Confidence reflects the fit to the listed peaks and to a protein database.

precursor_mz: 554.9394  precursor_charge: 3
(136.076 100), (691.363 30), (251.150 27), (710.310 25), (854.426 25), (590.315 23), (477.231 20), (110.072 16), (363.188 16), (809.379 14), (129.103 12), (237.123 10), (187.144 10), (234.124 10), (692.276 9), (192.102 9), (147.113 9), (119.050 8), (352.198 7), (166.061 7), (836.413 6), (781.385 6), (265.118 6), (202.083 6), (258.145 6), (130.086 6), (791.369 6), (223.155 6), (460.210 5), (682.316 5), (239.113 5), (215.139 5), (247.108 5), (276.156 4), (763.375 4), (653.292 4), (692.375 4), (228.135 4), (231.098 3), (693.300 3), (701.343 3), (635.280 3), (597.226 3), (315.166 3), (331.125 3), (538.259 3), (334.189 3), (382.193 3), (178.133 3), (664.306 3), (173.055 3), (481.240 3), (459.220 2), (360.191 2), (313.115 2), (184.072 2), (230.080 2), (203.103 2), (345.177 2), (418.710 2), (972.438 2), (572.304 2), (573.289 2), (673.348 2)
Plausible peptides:
* LHTEGDGVYTLNSEK [99%]
Formula: C71H111N19O27; Calculated mass: 1661.7897 Da; Mass error: +4.0 ppm; Bond coverage: 13 of 14; Observed mass: 1661.796 Da; Order not shown by the fragments: L1-H2
Peaks accounted for: 110.072: imm H, 129.103: y1-18, 130.086: y1-17, 136.076: imm Y, 147.113: y1, 173.055: int(GD), 184.072: int(NS-18), 187.144: int(TL-28), 202.083: int(NS), 203.103: int(TE-28), 215.139: int(TL), 223.155: a2, 228.135: int(LN), 231.098: int(TE), 237.123: int(YT-28), 239.113: int(HT), 247.108: int(YT-18), 251.150: b2, 258.145: y2-18, 265.118: int(YT), 276.156: y2, 313.115: int(NSE-18), 315.166: int(LNS), 331.125: int(NSE), 334.189: b3-18, 345.177: y3-18, 352.198: b3, 363.188: y3, 418.710: y7-18^2, 459.220: y4-18, 477.231: y4, 481.240: b4, 538.259: b5, 572.304: y5-18, 573.289: y5-17, 590.315: y5, 635.280: b6-18, 653.292: b6, 673.348: y6-18, 682.316: a7, 691.363: y6, 710.310: b7, 781.385: a8, 791.369: b8-18, 809.379: b8, 836.413: y7-18, 854.426: y7, 972.438: b9

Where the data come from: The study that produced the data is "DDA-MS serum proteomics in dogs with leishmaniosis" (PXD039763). The sample analysed here came from Canis lupus familiaris. Serum from healthy and Leishmania-infected dogs was pooled and processed by enrichment and fractionation to build a DDA spectral library for later SWATH-MS. Sample conditions: material: serum; extract: SCX elution 100 mM NH4HCO3. Proteins were digested with trypsin. Instrument: Q Exactive.